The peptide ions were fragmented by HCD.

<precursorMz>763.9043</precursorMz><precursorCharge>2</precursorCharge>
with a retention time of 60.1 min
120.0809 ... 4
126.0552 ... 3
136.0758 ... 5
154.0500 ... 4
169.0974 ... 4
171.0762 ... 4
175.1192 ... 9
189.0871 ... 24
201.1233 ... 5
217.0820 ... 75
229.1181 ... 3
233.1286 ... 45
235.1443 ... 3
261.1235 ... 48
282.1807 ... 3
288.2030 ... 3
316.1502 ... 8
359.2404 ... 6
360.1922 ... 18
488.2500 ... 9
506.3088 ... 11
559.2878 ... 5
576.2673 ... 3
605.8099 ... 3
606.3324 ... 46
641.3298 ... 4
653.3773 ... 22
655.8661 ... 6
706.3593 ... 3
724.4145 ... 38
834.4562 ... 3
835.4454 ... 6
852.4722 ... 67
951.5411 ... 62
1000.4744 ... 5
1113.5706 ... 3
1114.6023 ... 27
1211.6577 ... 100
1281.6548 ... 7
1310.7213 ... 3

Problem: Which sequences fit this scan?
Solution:
* SEVPYVQAFFALR, high, 99%

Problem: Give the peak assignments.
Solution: 1211.6577 = y10; 217.0820 = b2; 852.4722 = y7; 951.5411 = y8; 261.1235 = internal PY; 606.3324 = y10(2+); 233.1286 = internal PY-CO; 724.4145 = y6; 1114.6023 = y9; 189.0871 = a2; 653.3773 = y5; 360.1922 = internal VPY; 506.3088 = y4; 488.2500 = internal PYVQ; 175.1192 = y1; 316.1502 = b3; 835.4454 = y7-NH3; 359.2404 = y3; 655.8661 = y11(2+); 136.0758 = Y immonium; 559.2878 = internal PYVQA; 201.1233 = internal EV-CO; 120.0809 = F immonium; 576.2673 = b5; 229.1181 = internal EV; 1310.7213 = y11; 288.2030 = y2; 706.3593 = internal PYVQAF

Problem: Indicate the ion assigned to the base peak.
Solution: Peak m/z 1211.6577 -> y10: the last 10 residues (PYVQAFFALR), charge 1+.